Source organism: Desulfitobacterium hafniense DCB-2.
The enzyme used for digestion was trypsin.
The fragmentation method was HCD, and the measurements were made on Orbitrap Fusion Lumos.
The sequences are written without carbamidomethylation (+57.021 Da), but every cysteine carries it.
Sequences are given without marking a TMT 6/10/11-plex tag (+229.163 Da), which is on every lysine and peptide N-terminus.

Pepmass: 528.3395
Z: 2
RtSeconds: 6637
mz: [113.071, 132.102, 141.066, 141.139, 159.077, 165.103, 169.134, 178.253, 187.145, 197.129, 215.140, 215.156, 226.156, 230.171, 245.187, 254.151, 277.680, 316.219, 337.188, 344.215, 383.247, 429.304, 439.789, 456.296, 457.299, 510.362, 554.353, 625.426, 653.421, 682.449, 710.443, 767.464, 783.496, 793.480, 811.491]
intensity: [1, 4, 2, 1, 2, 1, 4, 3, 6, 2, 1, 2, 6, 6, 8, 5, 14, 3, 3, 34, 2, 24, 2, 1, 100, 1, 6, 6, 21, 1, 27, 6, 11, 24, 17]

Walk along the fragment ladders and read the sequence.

For the precursor at m/z 528.3395 in charge state 2+, the neutral mass is 1054.664 Da.

Starting from a proton (1.007), the b series reads from the N-terminus:
b1 344.215: +343.208 = N with the terminal +229.16
b2 457.299: +113.084 = L/I
b3 554.353: +97.054 = P
b4 653.421: +99.068 = V
b5 710.443: +57.022 = G
b6 811.491: +101.048 = T
End of the b ladder to MH+ - H2O: 226.17 = a gap consistent with L/I + L/I

Sequence with mass gaps: NLPVGT{226.17}. Leu and Ile weigh the same, so both are written L.

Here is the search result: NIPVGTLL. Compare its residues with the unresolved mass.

LL accounts for the 226.17 gap (calc. 226.168).
Its calculated mass is 1054.659 Da, and the precursor gives 1054.664.

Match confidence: 0.99
Ion assignments: y1 = 132.102, internal GT-H2O = 141.066, internal GT = 159.077, internal PV-CO = 169.134, internal TL-CO = 187.145, internal PV = 197.129, internal TL = 215.140, intact tag = 230.171, y2 = 245.187, internal PVG = 254.151, a1 = 316.219, b1 = 344.215, a2 = 429.304, b2 = 457.299, b3 = 554.353, a4 = 625.426, b4 = 653.421, a5 = 682.449, b5 = 710.443, a6 = 783.496, b6-H2O = 793.480, b6 = 811.491